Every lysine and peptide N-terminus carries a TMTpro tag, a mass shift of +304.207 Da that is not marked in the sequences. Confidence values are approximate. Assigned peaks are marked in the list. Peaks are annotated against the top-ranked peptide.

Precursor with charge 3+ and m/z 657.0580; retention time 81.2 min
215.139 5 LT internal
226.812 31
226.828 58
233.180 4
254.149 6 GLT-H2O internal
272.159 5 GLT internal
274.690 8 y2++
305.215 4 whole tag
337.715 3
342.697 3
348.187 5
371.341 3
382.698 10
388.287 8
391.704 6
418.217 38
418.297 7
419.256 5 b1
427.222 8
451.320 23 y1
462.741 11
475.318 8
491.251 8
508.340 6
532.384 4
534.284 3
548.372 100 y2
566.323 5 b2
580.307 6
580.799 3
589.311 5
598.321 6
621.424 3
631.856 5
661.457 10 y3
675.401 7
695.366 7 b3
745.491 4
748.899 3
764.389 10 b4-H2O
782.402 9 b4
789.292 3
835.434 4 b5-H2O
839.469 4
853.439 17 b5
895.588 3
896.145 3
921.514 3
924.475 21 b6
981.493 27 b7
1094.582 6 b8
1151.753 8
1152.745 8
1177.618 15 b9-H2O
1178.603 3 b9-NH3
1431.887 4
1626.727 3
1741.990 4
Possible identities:
1. NFESAAGLTIIPK [99%]
PTMs: only the fixed ones
Precursor mass error: -1.0 ppm
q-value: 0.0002
Protein: ABC-type Dipeptide transport protein, periplasmic (dppA, Q6MQU9)
Position in protein: 160-172
Neutral mass: 1968.152 Da

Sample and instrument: Sample source (organism): Bdellovibrio bacteriovorus HD100. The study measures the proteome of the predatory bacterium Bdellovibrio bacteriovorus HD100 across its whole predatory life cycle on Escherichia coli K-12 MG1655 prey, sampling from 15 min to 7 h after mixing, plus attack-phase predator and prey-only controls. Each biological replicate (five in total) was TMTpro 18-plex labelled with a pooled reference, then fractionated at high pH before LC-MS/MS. Sample details: strain: HD100 and K-12 MG1655; material: cell pellet; genotype: wild type; medium: Ca/HEPES buffer. Protein digestion was performed with trypsin. Instrument of acquisition: Orbitrap Fusion Lumos.